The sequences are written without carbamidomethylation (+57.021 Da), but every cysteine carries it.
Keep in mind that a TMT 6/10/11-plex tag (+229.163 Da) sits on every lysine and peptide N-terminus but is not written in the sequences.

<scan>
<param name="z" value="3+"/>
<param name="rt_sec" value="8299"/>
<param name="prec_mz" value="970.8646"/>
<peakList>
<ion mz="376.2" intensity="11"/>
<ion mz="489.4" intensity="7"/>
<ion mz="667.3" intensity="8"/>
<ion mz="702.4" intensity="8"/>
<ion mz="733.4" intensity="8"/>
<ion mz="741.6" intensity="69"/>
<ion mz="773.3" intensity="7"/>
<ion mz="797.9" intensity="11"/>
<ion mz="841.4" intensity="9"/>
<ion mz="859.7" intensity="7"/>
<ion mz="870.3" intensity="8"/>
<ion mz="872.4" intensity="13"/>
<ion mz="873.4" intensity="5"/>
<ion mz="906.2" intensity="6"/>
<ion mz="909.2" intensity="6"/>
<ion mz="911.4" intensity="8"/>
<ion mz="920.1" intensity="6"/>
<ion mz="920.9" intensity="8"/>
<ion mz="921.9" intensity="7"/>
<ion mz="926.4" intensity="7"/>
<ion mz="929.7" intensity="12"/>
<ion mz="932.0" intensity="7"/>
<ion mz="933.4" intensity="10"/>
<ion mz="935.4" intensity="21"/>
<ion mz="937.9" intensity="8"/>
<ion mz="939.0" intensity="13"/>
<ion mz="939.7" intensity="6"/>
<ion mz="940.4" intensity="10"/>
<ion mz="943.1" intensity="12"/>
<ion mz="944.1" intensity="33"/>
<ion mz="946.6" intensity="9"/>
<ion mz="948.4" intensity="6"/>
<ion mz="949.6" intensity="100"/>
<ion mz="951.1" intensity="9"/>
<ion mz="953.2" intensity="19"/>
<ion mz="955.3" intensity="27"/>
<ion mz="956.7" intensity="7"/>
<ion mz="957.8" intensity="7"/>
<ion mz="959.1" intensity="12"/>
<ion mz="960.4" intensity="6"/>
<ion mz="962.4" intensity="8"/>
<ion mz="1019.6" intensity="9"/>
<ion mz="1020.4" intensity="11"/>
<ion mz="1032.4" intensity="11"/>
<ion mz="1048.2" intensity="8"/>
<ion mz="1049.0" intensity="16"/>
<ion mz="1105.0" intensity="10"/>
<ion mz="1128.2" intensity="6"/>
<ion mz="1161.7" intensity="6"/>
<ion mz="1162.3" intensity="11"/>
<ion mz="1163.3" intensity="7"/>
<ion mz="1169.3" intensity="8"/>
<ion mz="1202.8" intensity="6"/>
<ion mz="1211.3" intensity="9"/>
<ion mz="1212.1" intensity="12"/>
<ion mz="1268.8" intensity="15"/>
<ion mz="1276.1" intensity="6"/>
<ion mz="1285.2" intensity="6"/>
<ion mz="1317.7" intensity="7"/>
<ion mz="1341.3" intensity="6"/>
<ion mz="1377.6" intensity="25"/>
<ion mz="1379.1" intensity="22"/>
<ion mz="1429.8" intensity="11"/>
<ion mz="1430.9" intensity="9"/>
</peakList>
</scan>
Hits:
#1 MEFENKEDLSGTQAGLNVIK: 99%
Theoretical neutral mass: 2909.5777 Da | Bonds covered: 12 of 19 | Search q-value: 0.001 | Precursor neutral mass: 2909.572 Da
What each peak is: 376.2 y1, 489.4 y2, 702.4 y4, 741.6 b8²⁺, 773.3 y13²⁺, 797.9 b9²⁺, 841.4 b10²⁺, 870.3 b11²⁺, 872.4 y6, 873.4 y6 M+1, 911.4 b12-H2O²⁺, 920.9 b12²⁺, 1020.4 b14²⁺, 1105.0 b16²⁺, 1162.3 b17²⁺, 1211.3 y18²⁺, 1429.8 y12, 1430.9 y12 M+1

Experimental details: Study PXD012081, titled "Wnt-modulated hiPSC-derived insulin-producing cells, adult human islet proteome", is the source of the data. Derived from Homo sapiens. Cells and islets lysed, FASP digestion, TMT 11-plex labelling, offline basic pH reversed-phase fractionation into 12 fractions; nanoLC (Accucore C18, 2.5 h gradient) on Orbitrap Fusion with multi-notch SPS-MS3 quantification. Sample details: run type: fraction series; material: hiPSC-derived pancreatic endocrine cells and adult pancreatic islets (mixed in TMT pool); extract: basic pH reversed-phase peptide fraction. Proteins were subjected to digestion with trypsin. Instrument: Orbitrap Fusion, CID. MS2 resolution: low (0.5 m/z tolerance).